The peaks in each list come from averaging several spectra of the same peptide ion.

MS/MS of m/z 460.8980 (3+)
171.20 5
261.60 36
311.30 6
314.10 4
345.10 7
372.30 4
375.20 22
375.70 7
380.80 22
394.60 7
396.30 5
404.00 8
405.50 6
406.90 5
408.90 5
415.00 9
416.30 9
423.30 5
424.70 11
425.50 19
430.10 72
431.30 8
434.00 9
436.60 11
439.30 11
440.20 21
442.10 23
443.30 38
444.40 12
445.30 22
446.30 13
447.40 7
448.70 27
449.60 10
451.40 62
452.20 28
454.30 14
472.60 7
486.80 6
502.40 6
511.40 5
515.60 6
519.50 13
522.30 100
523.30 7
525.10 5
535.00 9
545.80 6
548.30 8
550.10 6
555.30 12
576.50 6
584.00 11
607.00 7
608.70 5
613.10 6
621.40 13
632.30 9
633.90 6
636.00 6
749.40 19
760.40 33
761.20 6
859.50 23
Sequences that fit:
1. PEYEIQVPSYR: very strong, 99%
Elemental formula: C63H93N15O20
Monoisotopic mass: 1379.6721 Da
Matched intensity: 39%
Backbone bonds with an ion: 3 of 10
Protein: Histidinol dehydrogenase (his2, Q9P777)
Protein positions: 2-12
Protein's organism: Schizosaccharomyces pombe
Peaks accounted for: 522.30 = y4+, 430.10 = b7++, 261.60 = y4++, 760.40 = b6+, 859.50 = b7+, 380.80 = b6++, 375.20 = y6++, 749.40 = y6+, 621.40 = y5+, 632.30 = b5+, 523.30 = y4+ isotope, 311.30 = y5++

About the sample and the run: The analysed material came from Schizosaccharomyces pombe. Precursor fragmentation: CID. Fragment masses are of low resolution, good to about 0.5 m/z.